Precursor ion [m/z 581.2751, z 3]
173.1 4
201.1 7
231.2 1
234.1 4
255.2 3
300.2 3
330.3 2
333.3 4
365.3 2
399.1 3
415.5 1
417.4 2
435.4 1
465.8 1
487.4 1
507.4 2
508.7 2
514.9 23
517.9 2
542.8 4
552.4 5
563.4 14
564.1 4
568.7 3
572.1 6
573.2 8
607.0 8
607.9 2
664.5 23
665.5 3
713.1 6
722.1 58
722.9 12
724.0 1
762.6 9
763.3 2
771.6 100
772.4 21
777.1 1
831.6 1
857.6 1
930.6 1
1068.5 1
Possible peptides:
* SLVDN[+0.9840]GAATDHADKNGR (90%)
PTMs: deamidation on N5 | Calculated monoisotopic mass: 1740.8027 Da | Bond coverage: 7 of 16 | Organism: Homo sapiens | Neutral mass: 1740.803 Da | Order not fixed by the main ion series: G6-A7, T9-R17
Ions assigned:
m/z 173.1: a2+
m/z 201.1: b2+
m/z 300.2: b3+
m/z 365.3: b8++
m/z 507.4: y9++
m/z 514.9: y15+++
m/z 542.8: y10++
m/z 552.4: y16+++
m/z 607.0: y12++
m/z 664.5: y13++
m/z 722.1: y14++
m/z 762.6: y15-H2O++
m/z 771.6: y15++

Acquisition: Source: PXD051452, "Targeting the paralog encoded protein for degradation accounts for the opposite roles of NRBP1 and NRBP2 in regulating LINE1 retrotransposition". The sample material stems from Homo sapiens. The sample: strain: MCF-7; material: cells; extract: immunoprecipitate, in-gel trypsin digest. Proteolysis was carried out with trypsin. MS2 resolution: low (0.5 m/z tolerance).